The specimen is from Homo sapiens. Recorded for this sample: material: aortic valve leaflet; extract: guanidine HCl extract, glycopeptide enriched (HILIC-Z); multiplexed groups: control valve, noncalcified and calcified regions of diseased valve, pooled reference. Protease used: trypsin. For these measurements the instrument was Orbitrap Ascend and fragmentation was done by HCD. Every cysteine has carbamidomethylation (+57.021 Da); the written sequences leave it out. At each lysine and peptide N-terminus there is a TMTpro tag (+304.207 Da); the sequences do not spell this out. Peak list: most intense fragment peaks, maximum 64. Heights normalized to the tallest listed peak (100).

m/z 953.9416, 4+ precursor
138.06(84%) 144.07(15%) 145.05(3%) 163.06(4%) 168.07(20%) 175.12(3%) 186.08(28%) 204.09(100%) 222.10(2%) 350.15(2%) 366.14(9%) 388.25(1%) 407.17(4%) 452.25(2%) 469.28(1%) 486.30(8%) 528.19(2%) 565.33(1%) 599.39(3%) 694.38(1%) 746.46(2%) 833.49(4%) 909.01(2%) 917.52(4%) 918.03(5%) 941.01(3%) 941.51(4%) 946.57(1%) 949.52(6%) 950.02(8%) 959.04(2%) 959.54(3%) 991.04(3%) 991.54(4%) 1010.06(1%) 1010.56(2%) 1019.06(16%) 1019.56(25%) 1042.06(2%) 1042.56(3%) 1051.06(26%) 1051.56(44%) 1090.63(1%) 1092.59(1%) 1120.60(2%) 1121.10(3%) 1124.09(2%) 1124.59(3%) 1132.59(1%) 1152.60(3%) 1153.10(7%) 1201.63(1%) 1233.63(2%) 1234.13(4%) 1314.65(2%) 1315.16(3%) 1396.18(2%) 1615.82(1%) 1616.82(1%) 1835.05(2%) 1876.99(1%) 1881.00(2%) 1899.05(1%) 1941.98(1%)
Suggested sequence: M[Oxidation]IENGSLSFLPTLR carrying about 1915 Da of N-glycan of unsettled composition
Conf.: good, 90%
Not ruled out: none
Fragment assignments: 204.09 = ox HexNAc, 138.06 = ox HexNAc fragment, 1051.56 = Y1++ iso1, 186.08 = ox HexNAc-H2O, 1051.06 = Y1++, 168.07 = ox HexNAc-2H2O, 144.07 = ox HexNAc fragment, 366.14 = ox HexHexNAc, 950.02 = Y0++ iso1, 486.30 = y4, 949.52 = Y0++, 1234.13 = Y3++ iso1, 833.49 = y7, 1124.59 = Y1+Fuc++ iso1, 175.12 = y1, 1315.16 = Y4++ iso1, 599.39 = y5, 1233.63 = Y3++, 452.25 = b1, 746.46 = y6, 528.19 = ox Hex2HexNAc, 1314.65 = Y4++, 1124.09 = Y1+Fuc++, 946.57 = y8, 694.38 = b3, 1090.63 = y10, 469.28 = y4-NH3, 565.33 = b2